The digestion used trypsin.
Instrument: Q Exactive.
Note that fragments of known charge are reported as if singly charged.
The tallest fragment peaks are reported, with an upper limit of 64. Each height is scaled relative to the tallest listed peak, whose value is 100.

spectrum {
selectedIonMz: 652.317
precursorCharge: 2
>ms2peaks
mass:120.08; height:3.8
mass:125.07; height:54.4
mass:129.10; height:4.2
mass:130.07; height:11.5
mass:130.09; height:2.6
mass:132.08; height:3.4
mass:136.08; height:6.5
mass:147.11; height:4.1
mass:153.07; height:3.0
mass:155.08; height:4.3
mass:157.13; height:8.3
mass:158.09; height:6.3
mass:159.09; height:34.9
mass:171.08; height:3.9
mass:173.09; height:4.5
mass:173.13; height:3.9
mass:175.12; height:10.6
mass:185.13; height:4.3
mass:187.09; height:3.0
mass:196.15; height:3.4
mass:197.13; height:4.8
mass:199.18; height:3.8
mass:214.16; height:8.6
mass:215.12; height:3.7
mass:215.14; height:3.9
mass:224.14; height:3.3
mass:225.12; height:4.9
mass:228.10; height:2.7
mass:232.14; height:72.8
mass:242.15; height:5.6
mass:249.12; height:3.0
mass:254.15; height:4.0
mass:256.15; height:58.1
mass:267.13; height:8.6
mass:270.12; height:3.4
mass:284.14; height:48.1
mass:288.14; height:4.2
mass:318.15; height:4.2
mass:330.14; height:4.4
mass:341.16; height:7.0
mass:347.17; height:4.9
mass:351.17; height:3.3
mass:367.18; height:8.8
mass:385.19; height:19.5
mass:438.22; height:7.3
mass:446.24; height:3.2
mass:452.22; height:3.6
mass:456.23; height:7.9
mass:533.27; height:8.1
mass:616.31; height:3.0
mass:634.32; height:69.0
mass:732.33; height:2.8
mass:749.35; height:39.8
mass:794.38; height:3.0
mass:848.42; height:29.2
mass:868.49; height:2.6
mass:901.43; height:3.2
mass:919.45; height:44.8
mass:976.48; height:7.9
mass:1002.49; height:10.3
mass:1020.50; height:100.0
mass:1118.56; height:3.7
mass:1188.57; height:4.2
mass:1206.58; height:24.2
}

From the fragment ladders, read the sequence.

The precursor appears at m/z 652.317 with charge 2+; its neutral mass is 1302.619 Da.

We read the y series from the C-terminus, starting from water plus a proton (19.018):
y1 175.12: +156.10 = R
y2 232.14: +57.02 = G
y3 347.17: +115.03 = D
y4 446.24: +99.07 = V
y5 533.27: +87.03 = S
y6 634.32: +101.05 = T
y7 749.35: +115.03 = D
y8 848.42: +99.07 = V
y9 919.45: +71.03 = A
y10 1020.50: +101.05 = T
y11 1206.58: +186.08 = W
Interval from the last y ion to the full peptide (MH+): 97.05 = P

b ladder from the N-terminus, baseline proton = 1.007:
b2 284.14: +283.13 = a gap (could be P + W, in either order)
b3 385.19: +101.05 = T
b4 456.23: +71.04 = A

Match: PWTAVDTSVDGR, calculated mass 1302.620 Da.

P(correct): 0.99
Assigned peaks: 155.08 -> int TA-H2O; 158.09 -> y1-NH3; 159.09 -> imm W; 173.09 -> int TA; 175.12 -> y1; 215.12 -> y2-NH3; 232.14 -> y2; 256.15 -> a2; 270.12 -> int WT-H2O; 284.14 -> b2; 288.14 -> int WT; 330.14 -> y3-NH3; 347.17 -> y3; 367.18 -> b3-H2O; 385.19 -> b3; 438.22 -> b4-H2O; 446.24 -> y4; 456.23 -> b4; 533.27 -> y5; 616.31 -> y6-H2O; 634.32 -> y6; 732.33 -> y7-NH3; 749.35 -> y7; 848.42 -> y8; 919.45 -> y9; 1002.49 -> y10-H2O; 1020.50 -> y10; 1188.57 -> y11-H2O; 1206.58 -> y11